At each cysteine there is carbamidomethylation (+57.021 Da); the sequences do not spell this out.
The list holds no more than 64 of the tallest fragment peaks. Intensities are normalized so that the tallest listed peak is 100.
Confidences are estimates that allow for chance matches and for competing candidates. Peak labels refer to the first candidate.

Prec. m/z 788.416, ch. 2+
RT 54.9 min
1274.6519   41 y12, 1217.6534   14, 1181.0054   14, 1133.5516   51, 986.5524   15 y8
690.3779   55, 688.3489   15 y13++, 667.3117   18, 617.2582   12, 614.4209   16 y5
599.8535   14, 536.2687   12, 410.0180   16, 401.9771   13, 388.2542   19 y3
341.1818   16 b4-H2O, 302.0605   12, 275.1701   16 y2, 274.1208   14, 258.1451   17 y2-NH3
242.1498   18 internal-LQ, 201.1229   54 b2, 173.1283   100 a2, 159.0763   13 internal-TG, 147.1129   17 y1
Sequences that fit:
  SLTGSGSQEDLLLQK [confident, 99%]
Modifications: none
Explained intensity: 59%
Bonds covered: 7 of 14
Measured neutral mass: 1574.817 Da

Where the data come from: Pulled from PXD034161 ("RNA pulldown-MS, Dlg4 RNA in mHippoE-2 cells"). The sample is from Mus musculus. Enzyme: trypsin. Instrument used: Q Exactive HF.